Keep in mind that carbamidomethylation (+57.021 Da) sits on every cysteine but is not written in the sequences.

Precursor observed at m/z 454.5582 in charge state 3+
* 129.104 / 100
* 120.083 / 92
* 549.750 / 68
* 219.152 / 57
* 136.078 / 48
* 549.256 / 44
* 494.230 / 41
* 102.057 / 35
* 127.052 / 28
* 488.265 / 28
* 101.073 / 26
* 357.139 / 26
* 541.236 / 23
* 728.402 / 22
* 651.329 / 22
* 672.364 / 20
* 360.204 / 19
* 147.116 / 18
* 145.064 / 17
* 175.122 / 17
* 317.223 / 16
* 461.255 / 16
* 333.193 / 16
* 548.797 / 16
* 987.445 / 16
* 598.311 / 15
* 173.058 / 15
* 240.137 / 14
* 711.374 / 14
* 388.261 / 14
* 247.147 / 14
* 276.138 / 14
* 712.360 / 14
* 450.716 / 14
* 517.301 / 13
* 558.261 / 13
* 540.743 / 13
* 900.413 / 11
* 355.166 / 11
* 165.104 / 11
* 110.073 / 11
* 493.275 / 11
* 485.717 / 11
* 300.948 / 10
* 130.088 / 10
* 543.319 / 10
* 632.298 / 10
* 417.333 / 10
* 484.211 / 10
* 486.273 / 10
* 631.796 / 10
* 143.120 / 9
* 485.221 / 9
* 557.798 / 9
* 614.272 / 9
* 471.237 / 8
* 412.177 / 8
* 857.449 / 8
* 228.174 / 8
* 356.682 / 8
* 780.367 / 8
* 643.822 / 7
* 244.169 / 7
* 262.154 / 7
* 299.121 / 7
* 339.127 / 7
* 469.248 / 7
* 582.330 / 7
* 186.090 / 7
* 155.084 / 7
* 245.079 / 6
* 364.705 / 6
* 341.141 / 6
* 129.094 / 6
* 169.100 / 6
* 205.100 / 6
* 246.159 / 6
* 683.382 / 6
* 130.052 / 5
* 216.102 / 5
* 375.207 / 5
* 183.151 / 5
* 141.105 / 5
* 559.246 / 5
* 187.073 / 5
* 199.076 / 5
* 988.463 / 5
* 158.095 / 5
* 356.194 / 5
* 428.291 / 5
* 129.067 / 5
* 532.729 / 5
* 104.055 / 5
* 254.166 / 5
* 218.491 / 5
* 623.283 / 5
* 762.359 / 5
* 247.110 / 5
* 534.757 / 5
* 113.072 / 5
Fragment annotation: {"175.122": "y1+", "262.154": "y2+", "333.193": "y3+", "461.255": "y4+", "598.311": "y5+", "712.360": "y6+", "356.682": "y6++", "900.413": "y8+", "450.716": "y8++", "987.445": "y9+", "494.230": "y9++", "558.261": "y10++", "631.796": "y11++", "247.147": "b2+", "375.207": "b3+", "158.095": "y1-NH3+", "485.221": "y9-H2O++", "485.717": "y9-NH3++", "549.256": "y10-H2O++", "549.750": "y10-NH3++", "623.283": "y11-NH3++", "632.298": "b6-H2O+", "219.152": "a2+", "101.073": "imm(Q)", "104.055": "imm(M)", "110.073": "imm(H)", "120.083": "imm(F)"}
Ranking:
  VFQSGMNHQASR, probability 0.99
Modifications: none; Formula: C56H88N20O18S; Explained intensity: 39%; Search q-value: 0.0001; Protein: PRD domain-containing protein (RAK27_00305, A0AAW9JWL8); Location: 48-59; Organism: Carnobacterium maltaromaticum

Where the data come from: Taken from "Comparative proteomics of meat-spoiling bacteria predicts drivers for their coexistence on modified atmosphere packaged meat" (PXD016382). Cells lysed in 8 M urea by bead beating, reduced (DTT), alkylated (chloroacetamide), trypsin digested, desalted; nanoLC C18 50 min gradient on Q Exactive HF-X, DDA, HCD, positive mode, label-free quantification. Recorded for this sample: material: bacterial cells; medium: meat simulation medium; time: exponential growth phase. enzyme=trypsin. How were the spectra acquired? On Q Exactive HF-X, using HCD.